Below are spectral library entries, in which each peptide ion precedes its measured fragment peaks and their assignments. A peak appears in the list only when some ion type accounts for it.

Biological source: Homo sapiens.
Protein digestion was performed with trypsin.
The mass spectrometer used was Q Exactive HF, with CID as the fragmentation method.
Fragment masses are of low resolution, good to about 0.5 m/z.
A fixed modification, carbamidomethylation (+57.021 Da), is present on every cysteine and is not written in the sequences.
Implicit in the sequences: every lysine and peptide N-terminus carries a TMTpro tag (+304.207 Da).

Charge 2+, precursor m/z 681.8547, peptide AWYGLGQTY
- 283.16  116 y2
- 376.33  39 b1
- 450.17  63 y4-H2O
- 468.19  45 y4
- 562.29  52 b2
- 581.36  46 y5
- 638.35  124 y6
- 639.48  44 y6 M+1
- 672.84  1000 parent-H2O^2
- 725.36  112 b3
- 782.36  67 b4
- 801.42  47 y7
- 895.49  205 b5
- 896.52  49 b5 M+1
- 952.47  47 b6
- 987.43  36 y8
- 1080.56  262 b7
- 1081.57  50 b7 M+1
Confidence: 0.99